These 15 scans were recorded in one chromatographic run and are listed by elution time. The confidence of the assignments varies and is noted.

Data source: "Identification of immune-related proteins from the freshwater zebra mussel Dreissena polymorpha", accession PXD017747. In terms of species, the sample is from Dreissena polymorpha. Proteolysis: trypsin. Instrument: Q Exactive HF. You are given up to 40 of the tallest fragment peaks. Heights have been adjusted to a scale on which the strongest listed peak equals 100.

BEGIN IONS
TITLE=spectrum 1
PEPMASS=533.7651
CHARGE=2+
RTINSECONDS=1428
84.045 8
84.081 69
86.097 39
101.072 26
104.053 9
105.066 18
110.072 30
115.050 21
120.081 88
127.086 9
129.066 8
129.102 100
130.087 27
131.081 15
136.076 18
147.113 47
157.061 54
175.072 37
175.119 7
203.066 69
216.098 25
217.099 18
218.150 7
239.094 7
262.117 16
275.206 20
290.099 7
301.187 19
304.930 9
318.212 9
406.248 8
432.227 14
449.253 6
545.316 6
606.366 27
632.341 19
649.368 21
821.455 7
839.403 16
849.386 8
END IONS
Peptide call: SDSQSLMK(carb)K
Confidence: probable
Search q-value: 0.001
Protein match: Arginine kinase (DPMN_045310, A0A9D4I1A3)
Neutral mass: 1065.516 Da
Residues whose order the peaks leave open: S1-D2, S5-L6
Peak identities: immonium Q-NH3 = 84.045, immonium K-NH3 = 84.081, immonium L/I = 86.097, immonium Q = 101.072, immonium M = 104.053, y1-H2O = 129.102, y1-NH3 = 130.087, y1 = 147.113, a2 = 175.072, b2 = 203.066, b3 = 290.099, y2-NH3 = 301.187, y2 = 318.212, y3-NH3 = 432.227, y3 = 449.253, y4-NH3 = 545.316, y5-NH3 = 632.341, y5 = 649.368

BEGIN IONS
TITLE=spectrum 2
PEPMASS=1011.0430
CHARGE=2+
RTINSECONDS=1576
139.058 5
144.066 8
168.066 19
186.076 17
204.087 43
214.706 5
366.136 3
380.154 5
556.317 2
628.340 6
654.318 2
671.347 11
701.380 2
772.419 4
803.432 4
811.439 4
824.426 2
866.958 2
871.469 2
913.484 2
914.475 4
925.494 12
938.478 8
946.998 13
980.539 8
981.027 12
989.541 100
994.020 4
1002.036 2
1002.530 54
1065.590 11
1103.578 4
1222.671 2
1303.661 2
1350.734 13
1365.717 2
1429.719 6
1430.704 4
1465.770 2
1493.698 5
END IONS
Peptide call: (carb)-VKERDERPPVAPTEQVK
Confidence: outside chance
Other possibilities: VK(carb)ERDERPPVAPTEQVK [outside chance]
Localization is not certain.
Neutral mass: 2020.071 Da
Peak identities (top candidate): b4 = 556.317, b5-NH3 = 654.318, b5 = 671.347, y6 = 701.380, y7 = 772.419, y14^2 = 811.439, b14^2 = 824.426, y15-H2O^2 = 866.958, b7-H2O = 938.478, prec-H2O^2 = 1002.036, prec-NH3^2 = 1002.530, y10 = 1065.590, b11-NH3 = 1303.661, y12 = 1350.734, y13 = 1465.770

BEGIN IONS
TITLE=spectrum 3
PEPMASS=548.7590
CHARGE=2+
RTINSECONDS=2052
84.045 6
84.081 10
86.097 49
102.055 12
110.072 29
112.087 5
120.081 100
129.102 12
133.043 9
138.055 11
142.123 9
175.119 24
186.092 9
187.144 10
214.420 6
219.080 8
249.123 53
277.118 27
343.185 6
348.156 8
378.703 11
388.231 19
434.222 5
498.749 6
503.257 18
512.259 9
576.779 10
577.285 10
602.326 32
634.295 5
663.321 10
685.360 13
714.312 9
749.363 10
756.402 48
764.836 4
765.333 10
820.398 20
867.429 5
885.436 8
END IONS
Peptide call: FEAM(ox)VDNVR
Confidence: favoured
Neutral mass: 1095.503 Da
Peak identities: immonium E-H2O = 84.045, immonium E = 102.055, immonium R-NH3 = 112.087, immonium F = 120.081, y1 = 175.119, int(AM(ox)) = 219.080, a2 = 249.123, b2 = 277.118, b3 = 348.156, y3 = 388.231, y4 = 503.257, y5 = 602.326, y6-CH4SO = 685.360, y6 = 749.363, y7-CH4SO = 756.402, y7 = 820.398

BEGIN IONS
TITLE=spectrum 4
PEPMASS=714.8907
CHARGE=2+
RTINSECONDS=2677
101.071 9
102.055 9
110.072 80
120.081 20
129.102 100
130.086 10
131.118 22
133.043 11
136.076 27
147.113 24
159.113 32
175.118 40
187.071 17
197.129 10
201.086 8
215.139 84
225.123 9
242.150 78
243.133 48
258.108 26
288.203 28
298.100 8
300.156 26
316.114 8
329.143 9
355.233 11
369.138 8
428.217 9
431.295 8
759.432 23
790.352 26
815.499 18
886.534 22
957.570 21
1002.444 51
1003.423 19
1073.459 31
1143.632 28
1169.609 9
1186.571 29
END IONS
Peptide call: none found
Neutral mass: 1427.767 Da

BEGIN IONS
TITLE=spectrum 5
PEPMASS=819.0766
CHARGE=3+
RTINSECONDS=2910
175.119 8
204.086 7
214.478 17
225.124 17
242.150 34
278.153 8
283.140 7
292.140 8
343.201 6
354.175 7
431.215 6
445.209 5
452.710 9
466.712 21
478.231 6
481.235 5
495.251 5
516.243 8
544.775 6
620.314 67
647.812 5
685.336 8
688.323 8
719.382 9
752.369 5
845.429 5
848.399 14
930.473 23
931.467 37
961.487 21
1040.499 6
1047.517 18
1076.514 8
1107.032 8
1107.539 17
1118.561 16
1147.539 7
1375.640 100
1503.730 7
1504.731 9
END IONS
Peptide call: LQTTSAYSVKPMADLYNSHTAR selected as M+1
Confidence: secure
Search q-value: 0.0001
Protein match: VWFD domain-containing protein (DPMN_085264, A0A9D3YFR2)
Neutral mass: 2454.208 Da (M+1 peak)
Residues whose order the peaks leave open: L1-Q2, T4-Y7, S8-V9, P11-M12, N17-A21
Peak identities: y1 = 175.119, b2-NH3 = 225.124, b2 = 242.150, b3 = 343.201, int(LYNS) = 478.231, y6 = 685.336, y12^2 = 688.323, y13^2 = 752.369, y15^2 = 845.429, y7 = 848.399, y8 = 961.487, y19-H2O^2 = 1047.517, y9 = 1076.514, y20^2 = 1107.032, y20^2 isotope = 1107.539, y10 = 1147.539, y12 = 1375.640, y13 = 1503.730, y13 isotope = 1504.731

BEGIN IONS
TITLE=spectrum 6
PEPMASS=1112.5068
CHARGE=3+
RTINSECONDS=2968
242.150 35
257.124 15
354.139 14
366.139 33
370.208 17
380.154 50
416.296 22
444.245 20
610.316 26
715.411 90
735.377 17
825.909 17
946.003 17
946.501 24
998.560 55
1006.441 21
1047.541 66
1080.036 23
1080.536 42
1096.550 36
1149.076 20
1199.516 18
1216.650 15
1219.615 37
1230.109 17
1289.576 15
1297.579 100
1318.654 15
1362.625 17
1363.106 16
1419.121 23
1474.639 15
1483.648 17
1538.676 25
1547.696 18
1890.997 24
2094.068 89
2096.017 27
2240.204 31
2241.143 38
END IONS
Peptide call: LQQQNEPVC(cam)QVC(cam)NC(cam)ELDSTGSPVTVC(cam)RR selected as M+1
Confidence: favoured
Other possibilities: LQQQ(deam)NEPVC(cam)QVC(cam)NC(cam)ELDSTGSPVTVC(cam)RR [outside chance]
The extra dalton could be deamidation or an isotope peak.
Protein match: VWFD domain-containing protein (DPMN_105036, A0A9D4H8U5)
Neutral mass: 3334.499 Da (M+1 peak)
Peak identities (top candidate): b2 = 242.150, b3 = 370.208, y7^2 = 444.245, y11^2 = 610.316, y20^2 = 1199.516, y11 = 1219.615, y22^2 = 1297.579, y24^2 = 1419.121, y25-NH3^2 = 1474.639, y26-NH3^2 = 1538.676

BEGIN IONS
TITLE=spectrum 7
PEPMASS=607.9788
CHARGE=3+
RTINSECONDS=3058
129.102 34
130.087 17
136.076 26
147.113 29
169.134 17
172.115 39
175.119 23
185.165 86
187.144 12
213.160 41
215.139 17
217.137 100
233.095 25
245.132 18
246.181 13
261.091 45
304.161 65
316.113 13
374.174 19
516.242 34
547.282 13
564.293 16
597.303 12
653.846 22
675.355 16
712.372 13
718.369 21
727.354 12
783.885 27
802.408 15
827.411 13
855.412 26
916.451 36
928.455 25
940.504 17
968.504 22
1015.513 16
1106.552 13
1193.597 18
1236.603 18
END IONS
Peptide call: no reliable match
Neutral mass: 1820.915 Da

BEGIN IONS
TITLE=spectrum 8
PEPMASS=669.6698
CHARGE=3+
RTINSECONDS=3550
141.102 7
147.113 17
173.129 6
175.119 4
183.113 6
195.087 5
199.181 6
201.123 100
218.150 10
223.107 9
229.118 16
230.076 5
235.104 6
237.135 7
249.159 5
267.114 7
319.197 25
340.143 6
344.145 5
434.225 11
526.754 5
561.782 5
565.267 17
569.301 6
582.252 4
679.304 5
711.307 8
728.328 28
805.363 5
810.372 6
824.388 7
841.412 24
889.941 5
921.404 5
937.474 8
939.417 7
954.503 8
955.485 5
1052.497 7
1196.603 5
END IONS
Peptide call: DLDSNHKELLLYMDTAK selected as M+1
Confidence: secure
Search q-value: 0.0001
Protein match: Uncharacterized protein (DPMN_117771, A0A9D4JPL9)
Neutral mass: 2005.988 Da (M+1 peak)
Residues whose order the peaks leave open: D1-L2, S4-K7
Peak identities: y1 = 147.113, a2 = 201.123, y2 = 218.150, b2 = 229.118, y3 = 319.197, b3 = 344.145, y4 = 434.225, b9^2 = 526.754, y5 = 565.267, y6-NH3 = 711.307, y6 = 728.328, b7 = 810.372, y7-NH3 = 824.388, y7 = 841.412, b8-H2O = 921.404, y8-NH3 = 937.474, b8 = 939.417, y8 = 954.503, b9 = 1052.497

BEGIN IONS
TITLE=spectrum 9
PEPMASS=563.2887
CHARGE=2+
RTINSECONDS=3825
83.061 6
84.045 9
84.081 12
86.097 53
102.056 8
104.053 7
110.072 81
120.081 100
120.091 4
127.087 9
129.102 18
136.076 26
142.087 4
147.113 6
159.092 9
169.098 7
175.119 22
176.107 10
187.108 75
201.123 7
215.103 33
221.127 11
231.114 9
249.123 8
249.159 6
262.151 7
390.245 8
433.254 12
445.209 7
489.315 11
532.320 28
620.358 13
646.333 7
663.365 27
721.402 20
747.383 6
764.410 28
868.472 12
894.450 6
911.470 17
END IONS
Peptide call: DVFTMVK(carb)SR
Confidence: probable
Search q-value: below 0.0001
Neutral mass: 1124.563 Da
Residues whose order the peaks leave open: D1-V2
Peak identities: immonium M = 104.053, immonium F = 120.081, y1 = 175.119, a2 = 187.108, b2 = 215.103, int(FT-CO) = 221.127, int(FT-H2O) = 231.114, int(FT) = 249.123, y2 = 262.151, y3 = 433.254, b4-H2O = 445.209, y4 = 532.320, y5-NH3 = 646.333, y5 = 663.365, y6-NH3 = 747.383, y6 = 764.410, y7-NH3 = 894.450, y7 = 911.470

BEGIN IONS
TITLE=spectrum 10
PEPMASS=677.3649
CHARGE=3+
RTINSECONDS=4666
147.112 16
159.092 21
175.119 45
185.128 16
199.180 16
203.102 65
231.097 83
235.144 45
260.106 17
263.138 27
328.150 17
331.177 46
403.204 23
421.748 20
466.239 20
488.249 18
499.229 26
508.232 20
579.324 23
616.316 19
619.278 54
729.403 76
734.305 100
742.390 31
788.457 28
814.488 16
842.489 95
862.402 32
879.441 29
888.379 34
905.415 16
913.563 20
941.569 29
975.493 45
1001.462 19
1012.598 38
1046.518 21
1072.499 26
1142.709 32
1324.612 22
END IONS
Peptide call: RNPFTLLVALK(carb)DSENGGR
Confidence: probable
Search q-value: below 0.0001
Protein match: Maltase (DPMN_083432, A0A9D3Y8W0)
Neutral mass: 2029.073 Da
Residues whose order the peaks leave open: R1-T5, S13-E14, N15-G17
Peak identities: y1 = 175.119, int(AL) = 185.128, y4 = 403.204, b7^2 = 421.748, b5 = 616.316, y6 = 619.278, b6 = 729.403, y7 = 734.305, a7 = 814.488, b7 = 842.489, y8-NH3 = 888.379, y8 = 905.415, a8 = 913.563, b8 = 941.569, y9-NH3 = 1001.462, b9 = 1012.598, y10-NH3 = 1072.499

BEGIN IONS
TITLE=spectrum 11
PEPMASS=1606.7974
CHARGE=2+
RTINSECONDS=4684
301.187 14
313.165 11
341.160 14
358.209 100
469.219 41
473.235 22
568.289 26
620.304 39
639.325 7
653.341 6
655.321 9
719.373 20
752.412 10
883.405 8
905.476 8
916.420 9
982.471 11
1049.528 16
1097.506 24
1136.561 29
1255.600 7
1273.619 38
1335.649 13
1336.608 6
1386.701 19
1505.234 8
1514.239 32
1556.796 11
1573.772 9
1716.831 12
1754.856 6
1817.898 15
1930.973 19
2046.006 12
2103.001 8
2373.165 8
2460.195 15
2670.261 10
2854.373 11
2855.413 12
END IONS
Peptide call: ALPGWQVSGGNVDLTC(cam)GIIHSGSSVVFDGPGK selected as M+1
Confidence: secure
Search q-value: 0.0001
Protein match: Reelin (DPMN_004902, A0A9D4RW06)
Neutral mass: 3211.580 Da (M+1 peak)
Residues whose order the peaks leave open: A1-L2, P3-Q6, G9-V12, G17-I18, G22-S23, S24-V25, P30-K32
Peak identities: y3 = 301.187, int(PGW) = 341.160, y4 = 358.209, int(PGWQ) = 469.219, y5 = 473.235, int(PGWQV) = 568.289, y6 = 620.304, b6 = 653.341, int(PGWQVS) = 655.321, y7 = 719.373, b7 = 752.412, y9 = 905.476, y11 = 1049.528, y12 = 1136.561, y13-H2O = 1255.600, y13 = 1273.619, y27-NH3^2 = 1335.649, y14 = 1386.701, y30-H2O^2 = 1505.234, y30^2 = 1514.239, y16 = 1556.796, y17 = 1716.831, y18 = 1817.898, y19 = 1930.973, y20 = 2046.006, y24 = 2373.165, y25 = 2460.195, y27-NH3 = 2670.261, b28 = 2854.373, y28-H2O = 2855.413

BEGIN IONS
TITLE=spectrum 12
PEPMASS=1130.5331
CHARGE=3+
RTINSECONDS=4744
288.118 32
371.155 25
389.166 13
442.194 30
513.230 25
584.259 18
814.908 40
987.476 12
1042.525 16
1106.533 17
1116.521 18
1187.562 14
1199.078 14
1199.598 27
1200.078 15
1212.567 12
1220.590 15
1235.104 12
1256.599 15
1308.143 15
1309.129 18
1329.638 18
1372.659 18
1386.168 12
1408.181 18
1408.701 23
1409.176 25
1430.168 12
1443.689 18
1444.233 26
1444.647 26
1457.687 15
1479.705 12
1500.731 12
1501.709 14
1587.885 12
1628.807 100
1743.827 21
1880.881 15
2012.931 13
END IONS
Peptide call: SEATAAAEFAGKS(fo)IM(ox)HDPMAMRPFLGYNFGK
Confidence: outside chance
Other possibilities: SEATAAAEFAGK(fo)SIM(ox)HDPMAMRPFLGYNFGK [outside chance]
Localization is not certain.
Neutral mass: 3388.577 Da
Peak identities (top candidate): b3 = 288.118, b4-H2O = 371.155, b4 = 389.166, b5-H2O = 442.194, b6-H2O = 513.230, b7-H2O = 584.259, y14^2 = 814.908, y9 = 1042.525, b12-H2O = 1116.521, y21-NH3^2 = 1212.567, y22^2 = 1256.599, y25^2 = 1430.168, y14 = 1628.807, y15 = 1743.827, y16 = 1880.881

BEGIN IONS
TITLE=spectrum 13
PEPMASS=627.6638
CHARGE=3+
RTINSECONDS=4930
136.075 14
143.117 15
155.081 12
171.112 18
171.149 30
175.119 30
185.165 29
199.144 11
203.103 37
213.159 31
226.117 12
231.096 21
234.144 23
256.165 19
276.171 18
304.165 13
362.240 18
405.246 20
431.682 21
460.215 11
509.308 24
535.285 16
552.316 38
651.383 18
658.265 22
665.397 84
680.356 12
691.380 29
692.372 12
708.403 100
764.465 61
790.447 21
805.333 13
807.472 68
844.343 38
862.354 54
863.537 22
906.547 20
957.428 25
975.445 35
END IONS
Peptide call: TEDSGPAFGLVVGVFK(carb)SK
Confidence: probable
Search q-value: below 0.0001
Neutral mass: 1879.970 Da
Residues whose order the peaks leave open: T1-E2, D3-A7, S17-K18
Peak identities: int(GL-CO) = 143.117, int(GP) = 155.081, int(GL) = 171.112, int(VV-CO) = 171.149, int(LV-CO) = 185.165, int(VV) = 199.144, a2 = 203.103, int(LV) = 213.159, int(GPA) = 226.117, b2 = 231.096, y2 = 234.144, int(VVG) = 256.165, int(GVF) = 304.165, y3 = 405.246, y4-NH3 = 535.285, y4 = 552.316, y5 = 651.383, b7 = 658.265, y6-NH3 = 691.380, y6 = 708.403, y7-NH3 = 790.447, b8 = 805.333, y7 = 807.472, b9-H2O = 844.343, b9 = 862.354, y8 = 906.547, b10-H2O = 957.428, b10 = 975.445

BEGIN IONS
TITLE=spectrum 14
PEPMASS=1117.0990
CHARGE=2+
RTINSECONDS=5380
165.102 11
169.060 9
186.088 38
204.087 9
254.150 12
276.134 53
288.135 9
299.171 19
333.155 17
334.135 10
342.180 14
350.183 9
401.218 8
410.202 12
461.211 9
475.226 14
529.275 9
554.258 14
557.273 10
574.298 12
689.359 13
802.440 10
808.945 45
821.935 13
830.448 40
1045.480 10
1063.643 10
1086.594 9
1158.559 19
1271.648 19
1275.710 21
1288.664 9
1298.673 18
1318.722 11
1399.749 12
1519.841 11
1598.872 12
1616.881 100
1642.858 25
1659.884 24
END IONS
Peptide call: none found
Neutral mass: 2232.183 Da

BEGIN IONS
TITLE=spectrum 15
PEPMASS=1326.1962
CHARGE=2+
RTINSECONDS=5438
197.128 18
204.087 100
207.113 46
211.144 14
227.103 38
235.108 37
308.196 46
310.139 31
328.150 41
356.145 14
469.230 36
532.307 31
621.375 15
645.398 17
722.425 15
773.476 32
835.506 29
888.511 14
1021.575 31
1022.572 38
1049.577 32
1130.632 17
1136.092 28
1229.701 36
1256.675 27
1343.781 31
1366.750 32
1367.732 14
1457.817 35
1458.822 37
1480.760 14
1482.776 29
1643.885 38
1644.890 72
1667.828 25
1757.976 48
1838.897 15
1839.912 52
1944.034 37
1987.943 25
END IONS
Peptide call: SFFPETWLWDIVELGK(cm)IGQLSK
Confidence: outside chance
Neutral mass: 2650.378 Da
Peak identities: a2 = 207.113, b2 = 235.108, int(PET-H2O) = 310.139, int(PET) = 328.150, y5 = 532.307, y6 = 645.398, y8 = 888.511, y17^2 = 1022.572, y10 = 1130.632, y11 = 1229.701, y13 = 1457.817, y13 isotope = 1458.822, y14 = 1643.885, y14 isotope = 1644.890